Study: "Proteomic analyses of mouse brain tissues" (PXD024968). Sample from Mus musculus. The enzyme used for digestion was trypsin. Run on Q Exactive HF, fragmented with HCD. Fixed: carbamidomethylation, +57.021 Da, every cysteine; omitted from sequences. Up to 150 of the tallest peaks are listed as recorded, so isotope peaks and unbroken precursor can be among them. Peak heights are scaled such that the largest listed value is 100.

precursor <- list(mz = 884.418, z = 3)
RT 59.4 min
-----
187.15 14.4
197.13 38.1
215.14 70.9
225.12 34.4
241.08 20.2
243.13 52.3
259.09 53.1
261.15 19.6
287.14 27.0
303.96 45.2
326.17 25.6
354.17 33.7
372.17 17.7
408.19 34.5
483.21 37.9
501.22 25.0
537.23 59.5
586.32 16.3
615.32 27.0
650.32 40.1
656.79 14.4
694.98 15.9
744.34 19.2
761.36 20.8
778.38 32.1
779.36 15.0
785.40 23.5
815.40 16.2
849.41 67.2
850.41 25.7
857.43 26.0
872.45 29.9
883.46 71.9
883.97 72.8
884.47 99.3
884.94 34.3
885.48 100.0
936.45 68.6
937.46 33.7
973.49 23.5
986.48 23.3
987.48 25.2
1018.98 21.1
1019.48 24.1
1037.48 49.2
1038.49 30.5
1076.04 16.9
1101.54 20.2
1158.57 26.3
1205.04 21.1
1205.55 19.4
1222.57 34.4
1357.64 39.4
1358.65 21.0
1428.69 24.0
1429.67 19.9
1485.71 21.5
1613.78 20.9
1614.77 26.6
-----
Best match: ELEEISERLEEAGGATSAQIEM[Oxidation]NK at M+1
Est. probability: 90%
Modifications: oxidation on M22
Formula: C108H180N30O45S
Bonds covered: 16 of 23
Measured neutral mass: 2650.232 Da (M+1 peak)
Peak annotations: y2 261.15, y3 408.19, y4 537.23, y5 650.32, y6 778.38, y7 849.41, y8 936.45, y9 1037.48, y12 1222.57, y19^2 1018.98, b2 243.13, b3 372.17, b4 501.22, b8 986.48, b11 1357.64, b12 1428.69, b13 1485.71, b15 1613.78, y5-CH4SO 586.32, y6-NH3 761.36, y8-CH4SO 872.45, y9-CH4SO 973.49, y12-CH4SO 1158.57, b2-H2O 225.12, b3-H2O 354.17, b4-H2O 483.21, a2 215.14, internal EE-H2O 241.08, internal EE 259.09, internal SAQ 287.14, y8 iso1 937.46, b8 iso1 987.48, y19^2 iso1 1019.48, y9 iso1 1038.49, b11 iso1 1358.65, b15 iso1 1614.77